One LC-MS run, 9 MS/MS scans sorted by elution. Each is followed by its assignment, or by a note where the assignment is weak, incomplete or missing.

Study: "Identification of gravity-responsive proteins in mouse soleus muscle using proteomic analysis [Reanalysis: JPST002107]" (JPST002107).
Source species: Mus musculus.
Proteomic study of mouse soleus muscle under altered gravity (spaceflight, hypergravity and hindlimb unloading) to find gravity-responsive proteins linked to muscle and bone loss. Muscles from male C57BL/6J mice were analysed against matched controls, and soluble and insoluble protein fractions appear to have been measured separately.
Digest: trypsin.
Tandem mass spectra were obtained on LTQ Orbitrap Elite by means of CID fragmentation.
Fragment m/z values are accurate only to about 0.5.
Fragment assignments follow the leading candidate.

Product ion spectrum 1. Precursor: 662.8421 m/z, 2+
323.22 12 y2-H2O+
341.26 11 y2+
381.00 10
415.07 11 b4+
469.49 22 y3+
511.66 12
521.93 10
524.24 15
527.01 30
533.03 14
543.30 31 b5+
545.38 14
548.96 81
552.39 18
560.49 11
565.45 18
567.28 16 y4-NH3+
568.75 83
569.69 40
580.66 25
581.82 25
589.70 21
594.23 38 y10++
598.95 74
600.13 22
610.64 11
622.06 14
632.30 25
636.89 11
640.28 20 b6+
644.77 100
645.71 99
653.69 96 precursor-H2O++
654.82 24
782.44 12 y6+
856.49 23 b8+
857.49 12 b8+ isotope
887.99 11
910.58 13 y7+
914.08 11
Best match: HGGYKPTDKH[+57.0215]K [leaning, 70%]

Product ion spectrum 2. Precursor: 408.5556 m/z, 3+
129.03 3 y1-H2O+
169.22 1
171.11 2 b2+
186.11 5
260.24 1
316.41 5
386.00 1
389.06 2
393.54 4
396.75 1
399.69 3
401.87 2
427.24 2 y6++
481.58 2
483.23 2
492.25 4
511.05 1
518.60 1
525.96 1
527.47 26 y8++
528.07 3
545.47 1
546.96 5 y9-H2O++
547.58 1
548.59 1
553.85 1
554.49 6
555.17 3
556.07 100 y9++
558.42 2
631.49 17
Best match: IGAEVYHH[+57.0215]LK [tentative, 40%] or IGAEVYH[+57.0215]HLK [doubtful, 30%]
The peaks do not settle the modification site.

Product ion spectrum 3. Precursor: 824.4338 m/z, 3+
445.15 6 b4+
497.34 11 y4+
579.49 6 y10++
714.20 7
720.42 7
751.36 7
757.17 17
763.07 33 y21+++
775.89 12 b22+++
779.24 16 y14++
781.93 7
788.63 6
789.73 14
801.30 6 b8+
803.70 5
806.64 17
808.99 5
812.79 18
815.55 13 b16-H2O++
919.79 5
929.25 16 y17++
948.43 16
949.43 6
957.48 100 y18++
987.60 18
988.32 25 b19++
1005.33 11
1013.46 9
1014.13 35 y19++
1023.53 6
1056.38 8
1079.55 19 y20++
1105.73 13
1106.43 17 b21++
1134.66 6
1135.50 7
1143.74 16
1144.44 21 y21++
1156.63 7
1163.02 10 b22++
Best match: AIEMLGGELGSKKPVHPN[+0.9840]DHVNK [doubtful, 30%] or AIEMLGGELGSKKPVHPNDHVN[+0.9840]K [doubtful, 20%] or AIEMLGGELGSKKPVHPNDHVNK at M+1 [doubtful, 20%]

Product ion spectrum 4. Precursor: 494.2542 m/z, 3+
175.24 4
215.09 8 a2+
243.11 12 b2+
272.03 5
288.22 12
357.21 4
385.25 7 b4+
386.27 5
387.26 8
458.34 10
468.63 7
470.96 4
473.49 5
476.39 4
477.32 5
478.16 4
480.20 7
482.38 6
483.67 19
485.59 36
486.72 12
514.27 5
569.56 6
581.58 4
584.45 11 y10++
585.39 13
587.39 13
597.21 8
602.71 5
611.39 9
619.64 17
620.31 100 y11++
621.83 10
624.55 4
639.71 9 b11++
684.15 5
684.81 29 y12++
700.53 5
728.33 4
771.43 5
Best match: IEAAC[+57.0215]FATIK[+57.0215]DGK [tentative, 50%] or IEAAC[+57.0215]FATIKD[+57.0215]GK [doubtful, 15%]
The peaks do not settle the modification site.

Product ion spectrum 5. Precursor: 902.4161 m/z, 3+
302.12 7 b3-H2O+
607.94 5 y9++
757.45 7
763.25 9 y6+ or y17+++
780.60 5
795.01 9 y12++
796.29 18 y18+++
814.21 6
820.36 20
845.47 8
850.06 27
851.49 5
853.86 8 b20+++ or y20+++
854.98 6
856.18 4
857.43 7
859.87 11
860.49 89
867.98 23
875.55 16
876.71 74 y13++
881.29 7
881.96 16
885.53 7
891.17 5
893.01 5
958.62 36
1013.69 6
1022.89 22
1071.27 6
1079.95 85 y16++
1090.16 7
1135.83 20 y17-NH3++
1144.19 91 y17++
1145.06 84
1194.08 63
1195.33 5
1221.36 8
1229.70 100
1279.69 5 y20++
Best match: FTAVEDQYYC[+57.0215]VDC[+57.0215]YKNFVAK[+57.0215]K [doubtful, 20%] or FTAVEDQYYC[+57.0215]VDC[+57.0215]YK[+57.0215]NFVAKK [doubtful, 10%]
The peaks do not settle the modification site.

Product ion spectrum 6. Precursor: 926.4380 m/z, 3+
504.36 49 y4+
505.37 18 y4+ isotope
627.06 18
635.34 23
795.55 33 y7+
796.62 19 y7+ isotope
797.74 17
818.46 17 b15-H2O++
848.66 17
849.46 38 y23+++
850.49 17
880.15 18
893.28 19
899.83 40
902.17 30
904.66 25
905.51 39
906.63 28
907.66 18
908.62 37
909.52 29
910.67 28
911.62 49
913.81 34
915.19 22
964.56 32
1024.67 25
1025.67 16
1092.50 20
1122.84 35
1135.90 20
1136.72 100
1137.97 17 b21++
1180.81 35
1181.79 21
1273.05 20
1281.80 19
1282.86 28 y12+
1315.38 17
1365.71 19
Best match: MTPSGYTLDQC[+57.0215]IQTGVDN[+0.9840]PGHPFIK [doubtful, 30%] or MTPSGYTLDQC[+57.0215]IQ[+0.9840]TGVDNPGHPFIK [doubtful, 20%] or MTPSGYTLDQ[+0.9840]C[+57.0215]IQTGVDNPGHPFIK [doubtful, 20%] or MTPSGYTLDQC[+57.0215]IQTGVDNPGHPFIK at M+1 [doubtful, 5%]

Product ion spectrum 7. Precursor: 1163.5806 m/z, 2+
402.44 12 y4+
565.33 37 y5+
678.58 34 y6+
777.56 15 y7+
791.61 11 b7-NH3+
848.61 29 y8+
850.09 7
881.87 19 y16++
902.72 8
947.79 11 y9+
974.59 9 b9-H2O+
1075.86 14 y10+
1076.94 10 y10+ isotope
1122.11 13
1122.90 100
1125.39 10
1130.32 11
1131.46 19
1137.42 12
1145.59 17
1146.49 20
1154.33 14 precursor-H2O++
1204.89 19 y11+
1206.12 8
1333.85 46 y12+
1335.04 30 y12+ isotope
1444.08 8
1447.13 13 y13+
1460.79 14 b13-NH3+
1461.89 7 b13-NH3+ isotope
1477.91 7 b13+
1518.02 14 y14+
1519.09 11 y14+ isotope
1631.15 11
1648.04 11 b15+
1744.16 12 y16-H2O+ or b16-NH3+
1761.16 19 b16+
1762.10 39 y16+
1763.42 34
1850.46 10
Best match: QGQYSPM[+15.9949]AIEEQVAVIYAGVR at M+1 [fairly confident, 90%]

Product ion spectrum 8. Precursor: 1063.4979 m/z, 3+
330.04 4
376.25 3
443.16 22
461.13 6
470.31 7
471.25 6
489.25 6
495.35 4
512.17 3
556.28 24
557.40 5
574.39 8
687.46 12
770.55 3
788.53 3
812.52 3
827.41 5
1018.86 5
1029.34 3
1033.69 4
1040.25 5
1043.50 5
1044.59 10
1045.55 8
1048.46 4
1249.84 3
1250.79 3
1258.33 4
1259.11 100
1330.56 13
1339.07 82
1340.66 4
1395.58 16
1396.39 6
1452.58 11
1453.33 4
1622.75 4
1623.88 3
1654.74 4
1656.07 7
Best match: not identified

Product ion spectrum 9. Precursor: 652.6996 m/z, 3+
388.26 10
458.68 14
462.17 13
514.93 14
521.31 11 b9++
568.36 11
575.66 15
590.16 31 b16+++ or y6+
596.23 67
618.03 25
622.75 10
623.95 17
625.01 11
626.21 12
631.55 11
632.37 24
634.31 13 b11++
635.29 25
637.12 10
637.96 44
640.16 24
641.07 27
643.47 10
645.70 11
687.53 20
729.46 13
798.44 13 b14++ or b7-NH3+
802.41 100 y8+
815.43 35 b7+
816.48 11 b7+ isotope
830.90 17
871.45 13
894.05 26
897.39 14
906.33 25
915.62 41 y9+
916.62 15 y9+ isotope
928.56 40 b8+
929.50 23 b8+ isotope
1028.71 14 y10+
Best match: HGMFVKDLILLVNDTAAV [tentative, 45%]